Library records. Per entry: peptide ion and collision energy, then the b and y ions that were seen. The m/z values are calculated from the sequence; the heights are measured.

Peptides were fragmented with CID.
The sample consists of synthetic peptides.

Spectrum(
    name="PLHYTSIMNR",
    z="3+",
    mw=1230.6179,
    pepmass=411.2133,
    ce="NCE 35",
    peakList=[(175.119, 4, "y1"), (210.605, 11, "y3 2+"), (256.137, 3, "b4 2+"), (267.147, 12, "y4 2+"), (289.162, 18, "y2"), (306.661, 59, "b5 2+"), (310.663, 5, "y5 2+"), (348.203, 10, "b3"), (350.177, 19, "b6 2+"), (361.187, 5, "y6 2+"), (406.719, 2, "b7 2+"), (420.202, 100, "y3"), (442.718, 5, "y7 2+"), (472.239, 2, "b8 2+"), (511.248, 9, "y8 2+"), (511.266, 9, "b4"), (529.260, 1, "b9 2+"), (533.286, 25, "y4"), (567.790, 5, "y9 2+"), (612.314, 7, "b5"), (620.318, 44, "y5"), (699.346, 24, "b6"), (721.366, 4, "y6"), (812.430, 5, "b7"), (884.429, 1, "y7")]
)

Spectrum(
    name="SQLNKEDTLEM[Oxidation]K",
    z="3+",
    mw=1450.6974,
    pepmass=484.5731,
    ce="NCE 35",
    peakList=[(147.113, 1, "y1"), (212.099, 1, "y3 2+"), (216.098, 28, "b2"), (268.641, 2, "y4 2+"), (286.164, 1, "b5 2+"), (294.148, 5, "y2"), (319.165, 3, "y5 2+"), (329.182, 6, "b3"), (350.685, 3, "b6 2+"), (376.678, 1, "y6 2+"), (408.198, 6, "b7 2+"), (423.191, 11, "y3"), (441.200, 3, "y7 2+"), (443.225, 1, "b4"), (458.722, 8, "b8 2+"), (505.247, 3, "y8 2+"), (515.264, 4, "b9 2+"), (536.275, 11, "y4"), (562.269, 28, "y9 2+"), (571.320, 3, "b5"), (579.786, 2, "b10 2+"), (618.811, 100, "y10 2+"), (637.323, 7, "y5"), (653.303, 2, "b11 2+"), (700.362, 2, "b6"), (752.349, 5, "y6"), (815.389, 3, "b7"), (881.392, 1, "y7"), (916.437, 2, "b8"), (1009.487, 1, "y8"), (1029.521, 1, "b9"), (1158.564, 1, "b10")]
)

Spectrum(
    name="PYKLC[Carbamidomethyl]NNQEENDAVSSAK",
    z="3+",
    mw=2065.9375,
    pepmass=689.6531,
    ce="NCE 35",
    peakList=[(195.113, 1, "b3 2+"), (196.611, 1, "y4 2+"), (218.150, 4, "y2"), (246.145, 2, "y5 2+"), (251.655, 1, "b4 2+"), (261.123, 13, "b2"), (305.182, 12, "y3"), (331.670, 1, "b5 2+"), (339.177, 2, "y7 2+"), (388.692, 7, "b6 2+"), (389.218, 28, "b3"), (392.214, 62, "y4"), (396.198, 2, "y8 2+"), (445.713, 10, "b7 2+"), (491.282, 28, "y5"), (502.302, 30, "b4"), (509.742, 14, "b8 2+"), (525.241, 4, "y10 2+"), (562.320, 53, "y6"), (574.264, 26, "b9 2+"), (589.270, 7, "y11 2+"), (638.785, 20, "b10 2+"), (646.292, 15, "y12 2+"), (662.333, 20, "b5"), (677.346, 49, "y7"), (703.313, 2, "y13 2+"), (753.320, 37, "b12 2+"), (776.376, 20, "b6"), (783.328, 21, "y14 2+"), (788.838, 10, "b13 2+"), (791.389, 86, "y8"), (838.373, 8, "b14 2+"), (839.870, 20, "y15 2+"), (881.889, 2, "b15 2+"), (890.419, 13, "b7"), (903.918, 46, "y16 2+"), (920.432, 100, "y9"), (925.405, 4, "b16 2+"), (1018.477, 9, "b8"), (1049.475, 67, "y10"), (1177.533, 7, "y11"), (1276.563, 3, "b10"), (1291.576, 2, "y12"), (1405.619, 1, "y13"), (1678.734, 1, "y15")]
)